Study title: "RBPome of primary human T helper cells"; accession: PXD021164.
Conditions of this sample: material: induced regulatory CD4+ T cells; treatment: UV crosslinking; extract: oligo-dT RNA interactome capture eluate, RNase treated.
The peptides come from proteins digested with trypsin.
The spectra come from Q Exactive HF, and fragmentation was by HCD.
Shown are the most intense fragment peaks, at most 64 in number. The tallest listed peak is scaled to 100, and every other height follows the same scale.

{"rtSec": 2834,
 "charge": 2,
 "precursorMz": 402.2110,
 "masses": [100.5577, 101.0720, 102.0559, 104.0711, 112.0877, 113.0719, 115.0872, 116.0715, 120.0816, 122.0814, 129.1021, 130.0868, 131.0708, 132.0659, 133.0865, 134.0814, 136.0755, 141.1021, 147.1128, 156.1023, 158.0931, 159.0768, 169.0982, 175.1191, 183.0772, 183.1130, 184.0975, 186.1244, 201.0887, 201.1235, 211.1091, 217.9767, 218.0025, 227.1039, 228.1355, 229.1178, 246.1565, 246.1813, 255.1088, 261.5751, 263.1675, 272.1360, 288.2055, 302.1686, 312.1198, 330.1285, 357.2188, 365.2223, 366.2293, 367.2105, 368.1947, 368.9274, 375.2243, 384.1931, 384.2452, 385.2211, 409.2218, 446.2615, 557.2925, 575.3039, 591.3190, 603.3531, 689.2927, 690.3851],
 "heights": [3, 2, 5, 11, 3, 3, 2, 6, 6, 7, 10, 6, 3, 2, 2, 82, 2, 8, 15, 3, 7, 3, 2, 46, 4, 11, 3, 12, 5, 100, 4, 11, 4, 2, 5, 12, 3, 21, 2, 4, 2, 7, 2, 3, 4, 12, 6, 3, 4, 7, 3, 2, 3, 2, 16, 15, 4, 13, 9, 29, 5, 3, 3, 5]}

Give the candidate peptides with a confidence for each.
DLEAEVK
Reliability: 98%

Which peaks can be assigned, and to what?
102.0559 -> imm. E | 129.1021 -> y1-H2O | 130.0868 -> y1-NH3 | 147.1128 -> y1 | 201.1235 -> a2 | 211.1091 -> b2-H2O | 229.1178 -> b2 | 246.1813 -> y2 | 312.1198 -> internal EAE-H2O | 330.1285 -> internal EAE | 375.2243 -> y3 | 446.2615 -> y4 | 557.2925 -> y5-H2O | 575.3039 -> y5

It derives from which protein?
R3H domain-containing protein 1 (R3HDM1, Q15032), residues 18 to 24.

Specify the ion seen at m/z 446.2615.
m/z 446.2615 is labelled y4, which refers to the last 4 residues (AEVK), charge 1+.

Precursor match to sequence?
The theoretical value, m/z 402.2109, yields a relative error of +0.2 ppm.